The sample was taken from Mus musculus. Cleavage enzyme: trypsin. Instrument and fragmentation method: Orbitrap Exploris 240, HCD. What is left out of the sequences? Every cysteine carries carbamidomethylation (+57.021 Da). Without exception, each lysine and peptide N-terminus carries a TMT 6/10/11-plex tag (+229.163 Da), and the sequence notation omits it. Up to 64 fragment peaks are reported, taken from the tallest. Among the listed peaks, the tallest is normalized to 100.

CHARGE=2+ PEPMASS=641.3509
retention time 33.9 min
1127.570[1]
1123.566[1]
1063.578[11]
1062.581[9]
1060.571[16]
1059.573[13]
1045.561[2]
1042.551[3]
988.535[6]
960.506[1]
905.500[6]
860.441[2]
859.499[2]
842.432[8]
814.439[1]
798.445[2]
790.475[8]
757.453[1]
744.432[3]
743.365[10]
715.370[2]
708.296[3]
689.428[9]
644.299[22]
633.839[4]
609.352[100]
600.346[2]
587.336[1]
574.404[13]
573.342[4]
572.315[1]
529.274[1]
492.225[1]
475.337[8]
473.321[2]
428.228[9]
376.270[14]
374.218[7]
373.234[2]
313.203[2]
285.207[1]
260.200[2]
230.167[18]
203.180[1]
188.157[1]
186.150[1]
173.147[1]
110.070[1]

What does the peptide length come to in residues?
Length: 7 residues.

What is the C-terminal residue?
That is lysine (K).

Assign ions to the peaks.
230.167: cleaved tag
376.270: y1+
428.228: b2-CH4SO+
475.337: y2+
492.225: b2+
529.274: b3-CH4SO+
574.404: y3+
609.352: prec-CH4SO++
644.299: b4-CH4SO+
689.428: y4+
708.296: b4+
743.365: b5-CH4SO+
790.475: y5+
842.432: b6-CH4SO+
905.500: y6+

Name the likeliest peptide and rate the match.
M(+15.99)DTDVVK [0.99]

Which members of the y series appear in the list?
y1, y2, y3, y4, y5 and y6.

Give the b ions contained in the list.
b2 and b4.

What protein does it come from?
Ubiquitin-conjugating enzyme E2 H (Ube2h, P62257), residues 11 to 17.

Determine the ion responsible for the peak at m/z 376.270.
Peak at m/z 376.270, assigned y1+: the last residue (K), charge 1+.